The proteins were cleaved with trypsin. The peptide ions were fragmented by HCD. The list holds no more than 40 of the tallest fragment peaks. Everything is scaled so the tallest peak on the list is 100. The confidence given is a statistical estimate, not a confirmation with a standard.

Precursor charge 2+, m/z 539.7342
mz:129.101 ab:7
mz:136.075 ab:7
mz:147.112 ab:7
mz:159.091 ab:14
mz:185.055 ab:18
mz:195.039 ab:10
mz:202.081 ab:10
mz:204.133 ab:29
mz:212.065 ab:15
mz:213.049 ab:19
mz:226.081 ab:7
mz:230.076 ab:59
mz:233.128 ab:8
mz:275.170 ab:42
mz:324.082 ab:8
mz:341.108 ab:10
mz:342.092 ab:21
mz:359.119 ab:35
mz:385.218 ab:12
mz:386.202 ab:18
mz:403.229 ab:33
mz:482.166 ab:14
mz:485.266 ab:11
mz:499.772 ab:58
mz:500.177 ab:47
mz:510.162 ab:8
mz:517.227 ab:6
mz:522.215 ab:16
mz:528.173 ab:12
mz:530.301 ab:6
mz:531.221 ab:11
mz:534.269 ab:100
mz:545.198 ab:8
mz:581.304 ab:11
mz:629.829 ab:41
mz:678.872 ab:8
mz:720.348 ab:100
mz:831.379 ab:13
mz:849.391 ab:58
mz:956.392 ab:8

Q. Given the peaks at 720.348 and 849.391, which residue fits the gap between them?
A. Gap: 129.043 | Match: glutamate (E) | Residue mass: 129.043

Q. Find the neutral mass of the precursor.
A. In daltons, 1077.454, from (m/z − 1.00728) × 2.

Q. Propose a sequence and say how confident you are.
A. DNEWMQAGK
Conf.: very strong, 99%

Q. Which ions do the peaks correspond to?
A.
| m/z | ion |
|---|---|
| 147.112 | y1 +K |
| 204.133 | y2 +G |
| 275.170 | y3 +A |
| 403.229 | y4 +Q |
| 534.269 | y5 +M |
| 720.348 | y6 +W |
| 849.391 | y7 +E |
| 230.076 | b2 +DN |
| 359.119 | b3 +E |
| 545.198 | b4 +W |
| 129.101 | y1-H2O |
| 385.218 | y4-H2O |
| 386.202 | y4-NH3 |
| 831.379 | y7-H2O |
| 212.065 | b2-H2O |
| 213.049 | b2-NH3 |
| 341.108 | b3-H2O |
| 342.092 | b3-NH3 |
| 528.173 | b4-NH3 |
| 202.081 | a2 |
| 531.221 | precursor-NH3^2+ |
| 159.091 | imm W |

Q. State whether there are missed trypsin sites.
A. The peptide contains none.

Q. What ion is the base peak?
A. m/z 534.269: y5, the last 5 residues (MQAGK), charge 1+.